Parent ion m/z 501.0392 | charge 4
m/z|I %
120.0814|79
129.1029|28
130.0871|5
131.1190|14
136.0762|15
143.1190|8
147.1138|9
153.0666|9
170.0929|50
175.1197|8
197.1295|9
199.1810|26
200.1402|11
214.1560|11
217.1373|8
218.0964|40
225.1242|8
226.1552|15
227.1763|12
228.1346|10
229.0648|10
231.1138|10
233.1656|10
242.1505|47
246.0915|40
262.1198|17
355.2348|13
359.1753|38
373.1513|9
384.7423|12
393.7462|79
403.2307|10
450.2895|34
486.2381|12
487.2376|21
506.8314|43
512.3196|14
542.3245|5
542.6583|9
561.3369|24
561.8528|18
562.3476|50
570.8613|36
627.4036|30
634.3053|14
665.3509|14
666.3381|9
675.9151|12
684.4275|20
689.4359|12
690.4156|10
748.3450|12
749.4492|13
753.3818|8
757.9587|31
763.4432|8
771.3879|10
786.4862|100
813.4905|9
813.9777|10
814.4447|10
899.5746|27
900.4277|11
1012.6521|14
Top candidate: NMLQFNLQILPKSAKQK 99%
Modifications: none
Elemental formula: C90H153N25O24S
Monoisotopic mass: 2000.1241 Da
Precursor error: +1.8 ppm
Matched intensity: 78%
Protein match: Eukaryotic translation initiation factor 3 subunit D (EIF3D, O15371)
Protein positions: 113-129
Species: Homo sapiens
Explained peaks: y7 (786.4862); immonium F (120.0814); y7++ (393.7462); y10-NH3++ (562.3476); LQ internal (242.1505); y9++ (506.8314); b2 (246.0915); a2 (218.0964); b3 (359.1753); y10++ (570.8613); y8++ (450.2895); y13++ (757.9587); y11++ (627.4036); y1-H2O (129.1029); y8 (899.5746); IL-CO internal (199.1810); y5 (561.3369); b4 (487.2376); y12++ (684.4275); y10-H2O++ (561.8528); FN internal (262.1198); PK internal (226.1552); b5 (634.3053); y9 (1012.6521); PKSAK internal (512.3196); y13-NH3++ (749.4492); LQI internal (355.2348); y6 (689.4359); y7-H2O++ (384.7423); y12-NH3++ (675.9151); IL internal (227.1763); b6 (748.3450); AK internal (200.1402); LQ-CO internal (214.1560); b2-NH3 (229.0648); NL internal (228.1346); y1 (147.1138); y1-NH3 (130.0871)

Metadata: The sample material stems from Homo sapiens. The protease here was trypsin. Ion dissociation was performed by HCD.